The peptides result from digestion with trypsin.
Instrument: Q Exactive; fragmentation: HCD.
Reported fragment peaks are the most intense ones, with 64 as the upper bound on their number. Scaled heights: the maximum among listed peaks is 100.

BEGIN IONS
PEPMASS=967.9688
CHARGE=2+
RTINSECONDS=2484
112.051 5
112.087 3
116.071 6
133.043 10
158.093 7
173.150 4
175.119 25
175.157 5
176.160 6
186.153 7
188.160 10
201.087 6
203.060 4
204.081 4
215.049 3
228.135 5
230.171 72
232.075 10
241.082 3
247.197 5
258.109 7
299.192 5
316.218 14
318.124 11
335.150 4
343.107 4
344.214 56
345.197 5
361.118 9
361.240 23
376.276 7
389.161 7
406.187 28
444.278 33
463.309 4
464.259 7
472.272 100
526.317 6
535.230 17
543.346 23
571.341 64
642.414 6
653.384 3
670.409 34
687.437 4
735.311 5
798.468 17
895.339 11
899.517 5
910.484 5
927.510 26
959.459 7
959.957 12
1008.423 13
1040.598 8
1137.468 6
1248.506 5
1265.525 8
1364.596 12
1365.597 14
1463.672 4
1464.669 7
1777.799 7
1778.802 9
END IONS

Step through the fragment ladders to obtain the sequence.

With a charge of 2+, the precursor at m/z 967.9688 amounts to 1933.923 Da as a neutral molecule.

y series (read from the C-terminus; start 19.018, water plus a proton):
y1 175.119: +156.101 = R
y2 335.150: +160.031 = C(+57.02)
y3 406.187: +71.037 = A
y4 535.230: +129.043 = E
y6 735.311: +200.081 = maybe A + E; order not shown
y7 895.339: +160.028 = C(+57.02)
y8 1008.423: +113.084 = L/I
y9 1137.468: +129.045 = E
y10 1265.525: +128.057 = Q
y11 1364.596: +99.071 = V
y12 1463.672: +99.076 = V
The gap from the last y ion to the whole peptide (MH+) is 471.26, which corresponds to maybe N + Q, after taking off the terminal +229.16; order not shown

b ions read from the N-terminal end; the starting point is a proton (1.007):
b1 344.214: +343.207 = N with the terminal +229.16
b2 472.272: +128.058 = Q
b3 571.341: +99.069 = V
b4 670.409: +99.068 = V
b5 798.468: +128.059 = Q
b6 927.510: +129.042 = E
b7 1040.598: +113.088 = L/I

The steps fix [+229.1629]-NQVVQELC[+57.0215]<200.081>EAC[+57.0215]R, where a mass stands for residues that they leave open. L stands for leucine or isoleucine, which have the same mass.

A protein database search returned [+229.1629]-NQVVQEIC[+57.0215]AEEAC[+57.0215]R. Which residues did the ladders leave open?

AE accounts for the 200.081 gap (calc. 200.080).
Total: 1933.919 Da calculated, 1933.923 Da from the precursor.

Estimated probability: 0.99
Fragment assignments: 472.272: b2, 230.171: intact tag, 571.341: b3, 344.214: b1, 670.409: b4, 444.278: a2, 406.187: y3, 927.510: b6, 175.119: y1, 543.346: a3, 798.468: b5, 535.230: y4, 316.218: a1, 1365.597: y11 isotope, 1008.423: y8, 1364.596: y11, 959.957: precursor-NH3++ isotope, 895.339: y7, 318.124: y2-NH3, 133.043: Imm-C(cam), 232.075: internal C[+57.0215]A, 361.118: internal C[+57.0215]AE, 1040.598: b7, 1265.525: y10, 158.093: y1-NH3, 258.109: internal QE, 959.459: precursor-NH3++, 1464.669: y12 isotope, 389.161: y3-NH3, 1137.468: y9, 642.414: a4, 201.087: internal AE, 1248.506: y10-NH3, 228.135: internal QV, 735.311: y6, 899.517: a6, 910.484: b6-NH3, 1463.672: y12, 335.150: y2, 204.081: internal C[+57.0215]A-CO, 343.107: internal C[+57.0215]AE-H2O, 112.087: Imm-R-NH3, 653.384: b4-NH3